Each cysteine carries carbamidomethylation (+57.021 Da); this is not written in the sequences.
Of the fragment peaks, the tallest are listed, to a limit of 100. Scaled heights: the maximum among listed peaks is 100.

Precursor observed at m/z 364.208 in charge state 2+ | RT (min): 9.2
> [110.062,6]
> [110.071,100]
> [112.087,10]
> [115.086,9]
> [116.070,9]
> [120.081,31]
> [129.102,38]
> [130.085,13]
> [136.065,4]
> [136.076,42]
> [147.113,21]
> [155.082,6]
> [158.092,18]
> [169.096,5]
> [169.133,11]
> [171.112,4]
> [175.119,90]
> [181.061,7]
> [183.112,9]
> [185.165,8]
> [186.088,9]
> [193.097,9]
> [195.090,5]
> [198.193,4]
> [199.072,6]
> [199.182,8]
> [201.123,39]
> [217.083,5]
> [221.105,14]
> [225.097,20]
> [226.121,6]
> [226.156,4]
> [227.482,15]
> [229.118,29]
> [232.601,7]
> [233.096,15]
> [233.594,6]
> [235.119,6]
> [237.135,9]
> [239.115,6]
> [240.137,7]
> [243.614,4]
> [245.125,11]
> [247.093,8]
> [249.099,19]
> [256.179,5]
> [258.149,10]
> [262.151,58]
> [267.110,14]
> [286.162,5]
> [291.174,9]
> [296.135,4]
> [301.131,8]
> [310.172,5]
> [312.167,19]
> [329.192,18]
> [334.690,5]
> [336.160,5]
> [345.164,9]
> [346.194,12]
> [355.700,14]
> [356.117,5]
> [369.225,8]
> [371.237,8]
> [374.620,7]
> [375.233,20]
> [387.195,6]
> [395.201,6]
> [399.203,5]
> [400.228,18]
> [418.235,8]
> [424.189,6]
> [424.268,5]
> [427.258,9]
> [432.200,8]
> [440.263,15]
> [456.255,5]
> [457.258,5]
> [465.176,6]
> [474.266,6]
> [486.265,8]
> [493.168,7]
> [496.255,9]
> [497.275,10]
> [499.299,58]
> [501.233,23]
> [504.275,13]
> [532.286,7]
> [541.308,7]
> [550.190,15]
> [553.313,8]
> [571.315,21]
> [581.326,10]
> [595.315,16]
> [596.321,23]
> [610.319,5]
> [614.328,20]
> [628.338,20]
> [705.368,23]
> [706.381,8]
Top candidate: VEVAPGR
Assignment confidence: probable
Mods: none
Chemical formula: C31H54N10O10
Calculated mass: 726.4024 Da
Cleavages seen: 5 of 6
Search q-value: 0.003
Species: Bos taurus
Fragment matches: 175.119 [y1] | 329.192 [y3] | 400.228 [y4] | 499.299 [y5] | 628.338 [y6] | 229.118 [b2] | 158.092 [y1-NH3] | 312.167 [y3-NH3] | 310.172 [b3-H2O] | 201.123 [a2] | 112.087 [R-NH3 immonium]

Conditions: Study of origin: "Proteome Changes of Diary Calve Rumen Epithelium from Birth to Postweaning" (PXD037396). Biological source: Bos taurus. The proteins had been digested by trypsin. Fragmentation was carried out by HCD, with Q Exactive HF as the instrument.